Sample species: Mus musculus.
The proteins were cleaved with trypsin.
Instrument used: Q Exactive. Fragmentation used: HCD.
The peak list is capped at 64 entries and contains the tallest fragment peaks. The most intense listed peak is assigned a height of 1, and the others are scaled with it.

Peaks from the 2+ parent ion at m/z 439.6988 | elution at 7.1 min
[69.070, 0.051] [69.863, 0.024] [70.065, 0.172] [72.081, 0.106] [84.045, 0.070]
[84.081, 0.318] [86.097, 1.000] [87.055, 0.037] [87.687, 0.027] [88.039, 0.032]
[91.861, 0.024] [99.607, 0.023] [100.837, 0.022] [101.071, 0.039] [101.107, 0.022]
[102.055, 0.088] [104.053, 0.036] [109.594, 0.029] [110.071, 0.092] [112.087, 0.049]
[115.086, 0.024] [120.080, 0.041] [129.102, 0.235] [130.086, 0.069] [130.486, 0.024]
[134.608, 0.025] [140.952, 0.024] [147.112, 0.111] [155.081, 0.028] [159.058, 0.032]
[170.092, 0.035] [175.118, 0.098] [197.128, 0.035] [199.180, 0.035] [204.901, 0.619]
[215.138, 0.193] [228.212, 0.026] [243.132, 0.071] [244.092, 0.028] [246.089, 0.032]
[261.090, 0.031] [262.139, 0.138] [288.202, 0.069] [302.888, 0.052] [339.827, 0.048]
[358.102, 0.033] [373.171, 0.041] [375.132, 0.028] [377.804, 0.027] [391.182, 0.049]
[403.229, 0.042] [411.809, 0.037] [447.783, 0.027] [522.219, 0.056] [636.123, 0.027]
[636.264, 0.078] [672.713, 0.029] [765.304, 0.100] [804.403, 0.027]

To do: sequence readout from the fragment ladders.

The precursor sits at m/z 439.6988 with charge 2+, so the neutral mass is 877.383 Da.

Here is the y series, read from the C-terminus and starting from water plus a proton (19.018):
y1 147.112: +128.094 = K
y2 262.139: +115.027 = D
y3 391.182: +129.043 = E
y4 522.219: +131.037 = M
y5 636.264: +114.045 = N
y6 765.304: +129.040 = E
Last y -> MH+ (whole peptide): 113.09 = L/I

The matching peptide is IENMEDK; 877.385 Da is its calculated mass. The ladders do not distinguish L from I.

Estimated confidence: near certain
Matched peaks: 86.097 -> Imm-L/I, 84.081 -> Imm-K-NH3, 129.102 -> y1-H2O, 215.138 -> a2, 262.139 -> y2, 147.112 -> y1, 765.304 -> y6, 102.055 -> Imm-E, 636.264 -> y5, 243.132 -> b2, 84.045 -> Imm-E-H2O, 130.086 -> y1-NH3, 522.219 -> y4, 391.182 -> y3, 373.171 -> y3-H2O, 87.055 -> Imm-N, 104.053 -> Imm-M, 88.039 -> Imm-D, 375.132 -> internal ENM, 101.107 -> Imm-K